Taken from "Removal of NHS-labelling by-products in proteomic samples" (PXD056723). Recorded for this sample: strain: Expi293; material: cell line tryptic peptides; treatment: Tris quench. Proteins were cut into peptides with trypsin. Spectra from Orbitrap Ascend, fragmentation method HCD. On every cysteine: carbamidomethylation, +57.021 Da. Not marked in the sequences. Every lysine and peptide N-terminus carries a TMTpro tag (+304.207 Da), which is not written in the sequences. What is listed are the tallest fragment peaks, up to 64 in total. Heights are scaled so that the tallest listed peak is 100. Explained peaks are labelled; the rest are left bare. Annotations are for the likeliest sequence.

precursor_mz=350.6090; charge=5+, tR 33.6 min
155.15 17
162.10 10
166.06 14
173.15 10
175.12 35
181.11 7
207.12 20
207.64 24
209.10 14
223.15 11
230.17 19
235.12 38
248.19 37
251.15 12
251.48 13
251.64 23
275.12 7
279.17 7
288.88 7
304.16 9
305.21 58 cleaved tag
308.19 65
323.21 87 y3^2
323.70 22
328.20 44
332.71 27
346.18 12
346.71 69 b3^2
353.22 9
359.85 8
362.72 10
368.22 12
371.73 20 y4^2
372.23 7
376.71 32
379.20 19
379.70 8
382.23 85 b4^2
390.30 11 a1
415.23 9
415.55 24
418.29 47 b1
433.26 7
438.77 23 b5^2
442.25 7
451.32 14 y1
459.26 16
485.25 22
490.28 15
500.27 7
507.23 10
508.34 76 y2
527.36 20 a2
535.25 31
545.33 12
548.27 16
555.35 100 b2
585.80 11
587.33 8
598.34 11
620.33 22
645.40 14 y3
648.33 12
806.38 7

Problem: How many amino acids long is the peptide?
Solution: Peptide length = 10 residues.

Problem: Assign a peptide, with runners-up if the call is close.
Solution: LHHALMPHGK
Reliability: 99%
Alternative assignments: none

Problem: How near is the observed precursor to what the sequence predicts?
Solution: Calculated m/z: 350.6106; error: -4.5 ppm.

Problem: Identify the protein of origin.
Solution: NADH dehydrogenase [ubiquinone] 1 alpha subcomplex subunit 9, mitochondrial (NDUFA9, Q16795, Homo sapiens), residues 36 to 45.

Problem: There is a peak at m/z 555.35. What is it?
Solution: What appears at m/z 555.35 is b2, namely the first 2 residues (LH), charge 1+.

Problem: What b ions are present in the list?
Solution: b1, b2, b3, b4 and b5.